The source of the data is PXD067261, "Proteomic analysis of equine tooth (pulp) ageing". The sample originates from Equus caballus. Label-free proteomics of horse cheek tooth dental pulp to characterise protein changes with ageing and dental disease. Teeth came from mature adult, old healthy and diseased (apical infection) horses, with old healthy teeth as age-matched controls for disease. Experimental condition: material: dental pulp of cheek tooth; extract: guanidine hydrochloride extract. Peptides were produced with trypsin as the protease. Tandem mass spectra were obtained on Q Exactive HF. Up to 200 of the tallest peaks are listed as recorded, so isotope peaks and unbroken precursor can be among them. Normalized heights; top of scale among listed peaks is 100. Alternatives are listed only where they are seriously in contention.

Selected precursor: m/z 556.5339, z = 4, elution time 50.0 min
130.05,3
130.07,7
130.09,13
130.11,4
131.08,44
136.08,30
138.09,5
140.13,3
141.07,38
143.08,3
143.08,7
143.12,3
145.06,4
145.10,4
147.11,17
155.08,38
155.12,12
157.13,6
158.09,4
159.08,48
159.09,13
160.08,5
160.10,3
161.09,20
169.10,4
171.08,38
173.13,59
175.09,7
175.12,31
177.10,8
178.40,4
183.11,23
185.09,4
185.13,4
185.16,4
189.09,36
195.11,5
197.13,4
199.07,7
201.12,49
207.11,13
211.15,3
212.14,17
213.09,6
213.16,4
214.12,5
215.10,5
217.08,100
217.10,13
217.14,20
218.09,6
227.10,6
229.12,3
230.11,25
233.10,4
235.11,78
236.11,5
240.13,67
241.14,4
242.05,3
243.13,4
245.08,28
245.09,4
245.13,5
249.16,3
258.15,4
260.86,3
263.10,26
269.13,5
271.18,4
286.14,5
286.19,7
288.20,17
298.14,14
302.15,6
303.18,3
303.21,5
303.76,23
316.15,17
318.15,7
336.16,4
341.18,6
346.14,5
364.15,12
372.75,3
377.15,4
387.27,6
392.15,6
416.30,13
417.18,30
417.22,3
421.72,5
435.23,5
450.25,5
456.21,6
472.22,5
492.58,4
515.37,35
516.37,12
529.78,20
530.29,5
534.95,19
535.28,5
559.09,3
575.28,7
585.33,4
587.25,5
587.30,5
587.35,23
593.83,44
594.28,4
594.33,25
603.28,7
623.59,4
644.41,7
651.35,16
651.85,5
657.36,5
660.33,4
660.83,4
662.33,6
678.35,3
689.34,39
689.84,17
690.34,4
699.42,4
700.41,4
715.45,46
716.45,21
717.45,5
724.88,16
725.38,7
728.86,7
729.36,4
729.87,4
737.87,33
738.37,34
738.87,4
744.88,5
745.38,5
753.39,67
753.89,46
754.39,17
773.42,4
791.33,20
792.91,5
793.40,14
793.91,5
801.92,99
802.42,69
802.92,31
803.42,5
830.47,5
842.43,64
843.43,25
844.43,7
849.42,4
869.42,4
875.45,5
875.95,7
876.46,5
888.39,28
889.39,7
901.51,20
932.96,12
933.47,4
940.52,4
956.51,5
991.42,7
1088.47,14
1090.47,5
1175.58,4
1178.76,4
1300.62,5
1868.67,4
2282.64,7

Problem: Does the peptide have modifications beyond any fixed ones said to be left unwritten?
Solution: Modifications to report: none.

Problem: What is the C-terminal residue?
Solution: Lysine (K).

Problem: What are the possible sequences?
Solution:
1. GTVTDFPGFDERADAEVLRK (99%)

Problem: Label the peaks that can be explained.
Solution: 801.92 = y14^2 | 802.42 = y14^2 M+1 | 753.39 = y13^2 | 240.13 = b3-H2O | 159.08 = b2 | 715.45 = y6 | 753.89 = y13^2 M+1 | 131.08 = a2 | 593.83 = y10^2 | 141.07 = b2-H2O | 515.37 = y4 | 802.92 = y14^2 M+2 | 417.18 = int(DFPG) | 594.33 = y10^2 M+1 | 716.45 = y6 M+1 | 901.51 = y8 | 534.95 = y14^3 | 147.11 = y1 | 754.39 = y13^2 M+2 | 316.15 = int(VTD) | 651.35 = y11^2 | 724.88 = y12^2 | 298.14 = int(VTD-H2O) | 793.40 = y14-NH3^2 | 130.09 = y1-NH3 | 416.30 = y3 | 516.37 = y4 M+1 | 932.96 = y16^2 | 364.15 = int(TDF) | 875.95 = y15^2 M+1 | 286.19 = y2-NH3 | 603.28 = b6-H2O | 644.41 = y5 | 725.38 = y12^2 M+1 | 456.21 = b5-H2O | 302.15 = int(FPG) | 392.15 = int(FDE) | 341.18 = b4-H2O | 651.85 = y11^2 M+1 | 744.88 = y13-NH3^2 | 303.21 = y2 | 472.22 = int(DERA) | 875.45 = y15^2 | 792.91 = y14-H2O^2 | 793.91 = y14-NH3^2 M+1 | 745.38 = y13-NH3^2 M+1 | 717.45 = y6 M+2 | 876.46 = y15^2 M+2 | 830.47 = y7 | 535.28 = y14^3 M+1 | 803.42 = y14^2 M+3 | 346.14 = int(TDF-H2O) | 160.08 = b2 M+1 | 241.14 = b3-H2O M+1 | 258.15 = b3 | 933.47 = y16^2 M+1

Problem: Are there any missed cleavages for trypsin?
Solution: 2 in total, after R12 and R19.